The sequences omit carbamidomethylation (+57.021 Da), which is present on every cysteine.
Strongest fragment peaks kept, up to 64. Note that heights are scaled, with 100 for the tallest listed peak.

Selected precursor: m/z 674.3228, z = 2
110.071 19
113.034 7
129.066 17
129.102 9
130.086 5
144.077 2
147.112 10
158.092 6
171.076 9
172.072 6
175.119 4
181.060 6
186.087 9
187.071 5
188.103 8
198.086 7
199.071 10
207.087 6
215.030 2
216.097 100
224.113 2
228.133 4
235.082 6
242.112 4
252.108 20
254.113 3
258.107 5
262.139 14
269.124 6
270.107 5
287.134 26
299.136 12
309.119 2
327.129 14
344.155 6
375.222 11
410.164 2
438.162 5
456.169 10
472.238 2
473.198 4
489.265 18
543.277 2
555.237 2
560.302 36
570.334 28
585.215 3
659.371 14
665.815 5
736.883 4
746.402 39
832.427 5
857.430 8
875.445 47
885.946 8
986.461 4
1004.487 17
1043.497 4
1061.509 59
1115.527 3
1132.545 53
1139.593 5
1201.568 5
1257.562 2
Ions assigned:
ion	m/z
internal AG	129.066
y1-H2O	129.102
y1-NH3	130.086
y1	147.112
internal NA-CO	158.092
internal NA	186.087
internal GE	187.071
a2	188.103
b2-H2O	198.086
b2-NH3	199.071
b2	216.097
internal NL	228.133
internal AGE	258.107
y2	262.139
b3-H2O	269.124
b3-NH3	270.107
b3	287.134
b4-NH3	327.129
b4	344.155
y3	375.222
b5-NH3	456.169
y4-NH3	472.238
b5	473.198
y4	489.265
y5-NH3	543.277
y5	560.302
b6-NH3	585.215
y6	659.371
y7	746.402
y8-H2O	857.430
y8	875.445
y9	1004.487
y10-H2O	1043.497
y10	1061.509
y11-NH3	1115.527
y11	1132.545
Putative peptide: TNAGEESVANLDK
Estimated confidence: almost certain, 98%
Alternative assignments: none in contention
Modifications: none
Theoretical neutral mass: 1346.6314 Da
Precursor mass error: -0.3 ppm
Matched intensity: 76%
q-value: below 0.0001
From protein: Succinate dehydrogenase [ubiquinone] flavoprotein subunit, mitochondrial (100119074, A0A7M6UDF0)
Position in protein: 483-495
Protein's organism: Nasonia vitripennis
Measured neutral mass: 1346.631 Da
Residues whose order the peaks leave open: T1-N2

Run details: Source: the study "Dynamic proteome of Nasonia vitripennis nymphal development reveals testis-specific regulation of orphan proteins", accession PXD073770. Organism(s): Nasonia vitripennis. For digestion, trypsin was used. The instrument was Q Exactive HF.